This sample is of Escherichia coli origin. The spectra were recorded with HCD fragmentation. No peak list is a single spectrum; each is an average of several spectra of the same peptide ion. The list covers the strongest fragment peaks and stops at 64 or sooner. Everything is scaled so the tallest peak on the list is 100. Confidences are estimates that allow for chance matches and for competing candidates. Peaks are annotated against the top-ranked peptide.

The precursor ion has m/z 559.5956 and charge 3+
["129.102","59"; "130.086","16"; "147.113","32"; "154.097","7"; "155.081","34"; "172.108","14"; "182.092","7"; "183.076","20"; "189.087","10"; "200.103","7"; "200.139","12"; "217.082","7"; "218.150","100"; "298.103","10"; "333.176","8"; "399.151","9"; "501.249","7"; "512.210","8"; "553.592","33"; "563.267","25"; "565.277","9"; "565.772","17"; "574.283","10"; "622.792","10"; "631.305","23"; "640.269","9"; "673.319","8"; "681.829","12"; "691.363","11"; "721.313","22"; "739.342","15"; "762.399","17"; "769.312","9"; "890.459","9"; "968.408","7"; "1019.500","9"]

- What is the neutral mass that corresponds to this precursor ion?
  In daltons, 1675.765, from (m/z − 1.00728) × 3.

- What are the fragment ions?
  147.113 y1 +K
218.150 y2 +A
333.176 y3 +D
563.267 y5 +TE
691.363 y6 +K
762.399 y7 +A
890.459 y8 +Q
1019.500 y9 +E
574.283 y10²⁺ +Q
631.305 y11²⁺ +N
681.829 y12²⁺ +T
739.342 y13²⁺ +D
200.103 b2 +QA
129.102 y1-H2O
130.086 y1-NH3
200.139 y2-H2O
501.249 y9-H2O²⁺
565.277 y10-H2O²⁺
565.772 y10-NH3²⁺
622.792 y11-NH3²⁺
673.319 y12-NH3²⁺
182.092 b2-H2O
183.076 b2-NH3
298.103 b3-NH3
399.151 b4-NH3
512.210 b5-H2O
640.269 b6-H2O
769.312 b7-H2O
968.408 b9-H2O
721.313 b13-H2O²⁺
172.108 a2
553.592 precursor-H2O³⁺
189.087 int DT-CO
217.082 int DT

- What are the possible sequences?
  QADTNQEQAKTEDAK (99%)

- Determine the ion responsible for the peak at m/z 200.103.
  That peak, m/z 200.103, is b2: the first 2 residues (QA), charge 1+.

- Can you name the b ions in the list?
  b2.